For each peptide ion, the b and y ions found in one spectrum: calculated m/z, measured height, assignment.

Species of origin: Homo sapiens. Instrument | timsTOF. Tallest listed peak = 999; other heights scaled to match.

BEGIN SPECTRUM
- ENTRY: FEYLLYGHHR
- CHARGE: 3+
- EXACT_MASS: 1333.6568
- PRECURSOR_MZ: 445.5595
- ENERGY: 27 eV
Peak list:
312.178 = 562 [y2], 440.182 = 357 [b3], 449.237 = 318 [y3], 506.258 = 642 [y4], 594.301 = 655 [y9²⁺],
669.322 = 688 [y5], 782.406 = 999 [y6], 895.490 = 344 [y7]
END SPECTRUM

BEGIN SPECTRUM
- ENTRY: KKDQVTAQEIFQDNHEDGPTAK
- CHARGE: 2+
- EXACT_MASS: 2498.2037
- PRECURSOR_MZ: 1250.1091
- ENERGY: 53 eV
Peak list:
473.272 = 999 [y5], 588.299 = 641 [y6], 599.351 = 276 [b5], 854.400 = 503 [y8], 899.495 = 211 [b8],
968.443 = 739 [y9], 1211.529 = 382 [y11], 1288.690 = 227 [b11], 1358.597 = 89 [y12]
END SPECTRUM

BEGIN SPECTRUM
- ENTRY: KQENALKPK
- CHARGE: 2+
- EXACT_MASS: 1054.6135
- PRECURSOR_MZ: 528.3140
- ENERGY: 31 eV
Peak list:
244.166 = 707 [y2], 257.161 = 663 [b2], 372.261 = 380 [y3], 485.345 = 477 [y4], 500.246 = 787 [b4],
571.283 = 460 [b5], 670.425 = 548 [y6], 684.367 = 451 [b6], 799.467 = 451 [y7], 812.462 = 230 [b7],
909.515 = 787 [b8], 927.526 = 999 [y8]
END SPECTRUM

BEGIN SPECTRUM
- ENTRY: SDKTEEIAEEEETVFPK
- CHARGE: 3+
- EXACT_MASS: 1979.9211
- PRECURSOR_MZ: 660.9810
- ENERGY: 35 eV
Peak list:
244.166 = 421 [y2], 331.161 = 173 [b3], 345.651 = 257 [b6²⁺], 391.234 = 849 [y3], 402.193 = 221 [b7²⁺],
425.221 = 169 [y7²⁺], 432.209 = 248 [b4], 437.711 = 221 [b8²⁺], 490.302 = 590 [y4], 502.233 = 211 [b9²⁺],
561.251 = 281 [b5], 566.754 = 177 [b10²⁺], 591.350 = 330 [y5], 690.294 = 999 [b6], 720.393 = 809 [y6],
746.320 = 146 [b13²⁺], 775.367 = 50 [y13²⁺], 803.378 = 807 [b7], 849.435 = 603 [y7], 874.415 = 323 [b8],
889.938 = 90 [y15²⁺], 978.478 = 242 [y8], 1003.458 = 317 [b9], 1107.521 = 313 [y9], 1132.500 = 75 [b10],
1178.558 = 154 [y10], 1261.543 = 98 [b11], 1291.642 = 21 [y11]
END SPECTRUM